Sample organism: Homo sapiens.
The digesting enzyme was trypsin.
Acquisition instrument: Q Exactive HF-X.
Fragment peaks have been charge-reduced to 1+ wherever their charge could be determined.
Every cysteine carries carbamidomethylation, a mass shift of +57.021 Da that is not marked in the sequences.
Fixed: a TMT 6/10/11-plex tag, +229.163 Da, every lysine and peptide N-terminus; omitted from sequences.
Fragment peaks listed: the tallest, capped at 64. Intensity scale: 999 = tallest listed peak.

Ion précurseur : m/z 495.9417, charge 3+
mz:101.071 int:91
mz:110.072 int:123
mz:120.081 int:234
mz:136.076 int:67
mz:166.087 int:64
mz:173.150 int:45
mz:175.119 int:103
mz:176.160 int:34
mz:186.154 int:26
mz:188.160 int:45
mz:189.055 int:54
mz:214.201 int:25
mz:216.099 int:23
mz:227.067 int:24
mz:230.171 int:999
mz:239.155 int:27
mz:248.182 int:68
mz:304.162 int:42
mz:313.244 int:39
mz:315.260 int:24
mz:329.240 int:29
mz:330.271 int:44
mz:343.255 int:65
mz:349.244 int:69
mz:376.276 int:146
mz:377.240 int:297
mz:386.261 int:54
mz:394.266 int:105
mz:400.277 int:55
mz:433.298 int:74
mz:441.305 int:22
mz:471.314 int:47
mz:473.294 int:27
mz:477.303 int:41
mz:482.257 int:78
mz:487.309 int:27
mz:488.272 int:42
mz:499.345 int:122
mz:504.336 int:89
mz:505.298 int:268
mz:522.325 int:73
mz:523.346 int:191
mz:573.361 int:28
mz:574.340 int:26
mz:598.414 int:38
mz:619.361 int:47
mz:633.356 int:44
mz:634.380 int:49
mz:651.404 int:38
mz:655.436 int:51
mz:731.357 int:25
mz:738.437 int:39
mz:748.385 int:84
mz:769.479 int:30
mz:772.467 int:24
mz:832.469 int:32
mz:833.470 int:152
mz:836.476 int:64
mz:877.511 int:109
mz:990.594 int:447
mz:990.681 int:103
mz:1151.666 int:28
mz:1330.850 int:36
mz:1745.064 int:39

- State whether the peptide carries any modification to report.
  No modification to report.

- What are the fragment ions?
  - 166.087: y1 +F
- 523.346: y2 +K
- 651.404: y3 +Q
- 738.437: y4 +S
- 377.240: b1 +F
- 505.298: b2 +Q
- 633.356: b3 +Q
- 748.385: b4 +D
- 634.380: y3-NH3
- 482.257: y6-H2O++
- 488.272: b2-NH3
- 731.357: b4-NH3
- 349.244: a1
- 477.303: a2
- 573.361: int SQK
- 101.071: immonium Q
- 120.081: immonium F
- 230.171: whole tag

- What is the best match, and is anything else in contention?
  FQQDSQKF - 0.99

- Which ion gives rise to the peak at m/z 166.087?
  The signal at m/z 166.087 is annotated y1: the last residue (F), charge 1+.

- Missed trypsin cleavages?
  1, namely after K7.

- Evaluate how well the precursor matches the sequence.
  With a calculated m/z of 495.9416, the error comes to +0.2 ppm.